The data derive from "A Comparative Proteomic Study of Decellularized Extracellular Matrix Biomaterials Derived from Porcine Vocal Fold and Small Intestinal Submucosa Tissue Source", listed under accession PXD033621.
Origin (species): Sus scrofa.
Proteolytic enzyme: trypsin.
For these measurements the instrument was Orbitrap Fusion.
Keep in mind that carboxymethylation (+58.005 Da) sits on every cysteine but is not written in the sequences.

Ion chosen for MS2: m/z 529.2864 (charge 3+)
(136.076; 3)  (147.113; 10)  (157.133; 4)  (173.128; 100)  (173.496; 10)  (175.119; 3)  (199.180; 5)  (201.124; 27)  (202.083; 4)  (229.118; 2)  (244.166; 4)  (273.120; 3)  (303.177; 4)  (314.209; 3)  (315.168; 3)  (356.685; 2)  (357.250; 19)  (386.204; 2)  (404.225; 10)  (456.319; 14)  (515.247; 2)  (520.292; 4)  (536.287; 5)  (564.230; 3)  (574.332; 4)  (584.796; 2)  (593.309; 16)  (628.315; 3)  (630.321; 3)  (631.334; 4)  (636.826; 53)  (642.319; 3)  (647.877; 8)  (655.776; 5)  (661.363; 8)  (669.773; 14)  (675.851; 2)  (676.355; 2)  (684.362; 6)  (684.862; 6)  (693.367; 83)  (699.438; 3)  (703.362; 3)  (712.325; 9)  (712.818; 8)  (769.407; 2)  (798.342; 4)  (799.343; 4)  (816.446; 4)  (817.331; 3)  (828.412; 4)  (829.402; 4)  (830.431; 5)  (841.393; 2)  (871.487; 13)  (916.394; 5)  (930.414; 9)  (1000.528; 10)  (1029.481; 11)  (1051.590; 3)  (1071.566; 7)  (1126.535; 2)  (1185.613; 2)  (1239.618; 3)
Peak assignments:
* 173.128 = a2+
* 693.367 = y13++
* 636.826 = y12++
* 201.124 = b2+
* 357.250 = y3+
* 593.309 = y11++
* 456.319 = y4+
* 871.487 = y8+
* 147.113 = y1+
* 1000.528 = y9+
* 1071.566 = y10+
* 684.862 = y13-H2O++ isotope
* 684.362 = y13-H2O++
* 536.287 = y10++
* 202.083 = internal SN
* 628.315 = y12-NH3++
* 314.209 = b3+
* 273.120 = internal SNA
* 315.168 = internal LSN
* 699.438 = y6+
* 386.204 = internal LSNA
* 1185.613 = y11+
* 584.796 = y11-NH3++
What it could be: {"SLLSNAEGDKDVPIK": "confident"}
Modifications: none; Molecular formula: C68H116N18O25; Error: +0.9 ppm; Bonds covered: 10 of 14; From protein: Carbonic anhydrase (CA1, A0A8D0JYP3); Residues: 235-249; Protein's organism: Sus scrofa; Observed mass: 1584.837 Da